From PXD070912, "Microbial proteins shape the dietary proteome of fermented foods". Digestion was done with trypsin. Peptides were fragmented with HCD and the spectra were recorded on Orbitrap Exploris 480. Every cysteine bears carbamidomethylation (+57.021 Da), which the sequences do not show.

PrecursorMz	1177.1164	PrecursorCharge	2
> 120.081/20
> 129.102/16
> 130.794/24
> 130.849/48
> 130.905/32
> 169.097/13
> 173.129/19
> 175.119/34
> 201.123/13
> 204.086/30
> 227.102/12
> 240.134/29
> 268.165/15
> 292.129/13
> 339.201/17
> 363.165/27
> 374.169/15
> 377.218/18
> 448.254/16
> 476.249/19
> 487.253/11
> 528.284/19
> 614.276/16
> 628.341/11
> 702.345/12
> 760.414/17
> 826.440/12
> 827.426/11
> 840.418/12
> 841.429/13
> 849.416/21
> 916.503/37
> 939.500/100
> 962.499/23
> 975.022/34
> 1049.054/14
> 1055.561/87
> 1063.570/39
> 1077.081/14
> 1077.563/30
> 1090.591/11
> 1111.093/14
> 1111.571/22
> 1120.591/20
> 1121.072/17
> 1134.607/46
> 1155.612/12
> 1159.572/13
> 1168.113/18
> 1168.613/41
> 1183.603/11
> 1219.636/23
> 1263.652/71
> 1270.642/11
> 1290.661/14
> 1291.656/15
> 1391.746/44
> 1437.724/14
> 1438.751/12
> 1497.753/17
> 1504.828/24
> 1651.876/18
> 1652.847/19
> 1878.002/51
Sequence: LSGFAPEFLKEAFGVNMQIVR
Reliability: 99%
Lower-ranked matches: -
PTMs: none
Molecular formula: C109H169N27O29S
Theoretical neutral mass: 2352.2300 Da
Explained intensity: 62%
Bonds covered: 13 of 20
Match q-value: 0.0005
Residues whose order the peaks leave open: G3-F4, P6-E7, G14-V15, N16-V20
Fragment matches:
175.119,y1
760.414,y6
916.503,y8
1063.570,y9
1134.607,y10
1263.652,y11
1391.746,y12
1504.828,y13
1878.002,y16
939.500,y16(2+)
975.022,y17(2+)
1120.591,y20(2+)
201.123,b2
476.249,b5
702.345,b7
849.416,b8
962.499,b9
1090.591,b10
1219.636,b11
1290.661,b12
1437.724,b13
1111.571,y20-18(2+)
240.134,b3-18
173.129,a2
448.254,a5
1168.113,p-18(2+)
1168.613,p-17(2+)
169.097,int(AP)
227.102,int(PE)
292.129,int(SGF)
363.165,int(SGFA)
374.169,int(PEF)
487.253,int(PEFL)
120.081,Imm-F
1291.656,b12 iso1